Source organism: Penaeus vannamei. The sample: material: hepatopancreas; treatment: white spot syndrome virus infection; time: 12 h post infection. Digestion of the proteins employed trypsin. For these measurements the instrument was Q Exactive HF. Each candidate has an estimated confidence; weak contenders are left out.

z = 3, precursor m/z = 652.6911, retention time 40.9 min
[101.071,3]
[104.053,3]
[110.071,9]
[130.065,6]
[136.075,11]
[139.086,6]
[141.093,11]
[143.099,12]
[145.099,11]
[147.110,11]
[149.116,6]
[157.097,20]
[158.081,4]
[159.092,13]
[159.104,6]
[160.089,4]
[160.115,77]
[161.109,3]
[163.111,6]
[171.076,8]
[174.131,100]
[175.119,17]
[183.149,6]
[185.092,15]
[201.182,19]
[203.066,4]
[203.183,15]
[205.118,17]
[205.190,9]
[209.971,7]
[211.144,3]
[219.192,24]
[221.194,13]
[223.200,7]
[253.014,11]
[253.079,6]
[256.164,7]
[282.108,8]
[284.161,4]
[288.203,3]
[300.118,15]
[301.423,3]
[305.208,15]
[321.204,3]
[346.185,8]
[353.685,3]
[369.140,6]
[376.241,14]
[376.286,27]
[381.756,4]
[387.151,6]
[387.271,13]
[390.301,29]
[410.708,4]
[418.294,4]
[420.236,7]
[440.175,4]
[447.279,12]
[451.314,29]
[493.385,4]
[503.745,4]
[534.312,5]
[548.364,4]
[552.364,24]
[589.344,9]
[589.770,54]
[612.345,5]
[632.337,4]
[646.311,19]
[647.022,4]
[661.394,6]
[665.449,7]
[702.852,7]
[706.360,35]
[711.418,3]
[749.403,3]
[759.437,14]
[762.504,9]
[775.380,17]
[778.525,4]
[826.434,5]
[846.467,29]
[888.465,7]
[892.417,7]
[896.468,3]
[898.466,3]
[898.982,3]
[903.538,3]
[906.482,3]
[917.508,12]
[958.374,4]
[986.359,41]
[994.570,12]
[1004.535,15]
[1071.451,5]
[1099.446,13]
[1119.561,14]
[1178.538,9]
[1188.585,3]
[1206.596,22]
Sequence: [+304.2054]-DRDEWGDLLTK[+304.2054] (prob. 0.99)
Molecular formula: C72[13C]14H138N22[15N]2O27
Theoretical neutral mass: 1955.0574 Da
Precursor mass error: -3.0 ppm
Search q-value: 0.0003
Protein's organism: Penaeus vannamei
Precursor neutral mass: 1955.051 Da
Order not fixed by the main ion series: R2-D3
Labelled peaks: imm. W (159.092); cleaved tag (305.208); b3^2 (346.185); b4^2 (410.708); b1 (420.236); y5^2 (447.279); y1 (451.314); b5^2 (503.745); y2 (552.364); b7^2 (589.770); b8^2 (646.311); precursor-NH3^3 (647.022); y3 (665.449); b9^2 (702.852); y4 (778.525); b7 (1178.538)